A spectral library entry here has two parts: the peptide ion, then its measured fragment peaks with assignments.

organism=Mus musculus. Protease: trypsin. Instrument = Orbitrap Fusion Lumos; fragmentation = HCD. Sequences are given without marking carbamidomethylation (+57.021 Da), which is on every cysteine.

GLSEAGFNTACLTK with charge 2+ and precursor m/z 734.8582
129.102 281 y1-H2O
129.110 42
130.086 143 y1-NH3
136.075 113
143.117 436 a2
147.112 183 y1
155.081 59
171.112 276 b2
178.286 95
189.087 171 int SE-CO
199.070 109 int SE-H2O
217.081 387 int SE
217.098 55
218.149 95
240.133 263 b3-H2O
248.160 175 y2
258.144 230 b3
288.117 169 int SEA
327.128 106
341.183 89
345.141 121 int SEAG
361.243 108 y3
369.178 118 b4-H2O
412.218 85
440.214 115 b5-H2O
521.272 262 y4
592.312 166 y5
693.356 250 y6
790.385 116
807.404 498 y7
897.864 214
898.196 151
907.196 247
907.519 175
921.543 164
921.864 136
923.064 108
930.879 200
931.548 76
936.882 101
954.471 297 y8
1011.492 999 y9
1065.515 89
1082.526 698 y10
1211.567 134 y11
1212.564 136 y11 iso1
1298.591 175 y12
Estimated confidence: very strong

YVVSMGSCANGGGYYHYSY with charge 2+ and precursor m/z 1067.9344
187.107 91 int VS
191.085 48
223.108 54
235.144 999 a2
263.139 899 b2
273.133 85 int YH-CO
276.101 53 int SMG
300.137 65
301.129 273 int YH
362.206 143 b3
364.133 54
382.142 48
388.163 51 int HYS
431.231 154 b4-H2O
449.238 90 b4
463.198 55
464.196 88 int YYH
503.295 89
521.218 47 int GYYH
538.232 56
551.225 61 y4-H2O
569.237 280 y4
578.236 53
607.261 70
635.256 64
732.300 137 y5
749.303 88
798.324 102
820.335 54
878.447 55
885.356 70
912.366 79
952.386 94 y7
981.382 48
983.409 77
1009.414 96 y8
1011.056 87
1059.556 95
1124.428 128
1180.476 179 y10
1207.581 50
1251.518 152 y11
1252.509 155
1256.498 51
1287.484 88
1288.483 90
1342.493 83
1375.538 76
1411.551 141 y12
1498.591 139 y13
1499.585 141 y13 iso1
1506.560 72
1519.758 61
1537.590 60 y14-H2O
1538.590 97 y14-NH3
1555.603 360 y14
1556.600 422 y14 iso1
1686.636 135 y15
1687.664 144
1756.615 67 y16-NH3
1773.648 216 y16
1774.691 299
1872.750 78 y17
1873.745 112 y17 iso1
Estimated confidence: very strong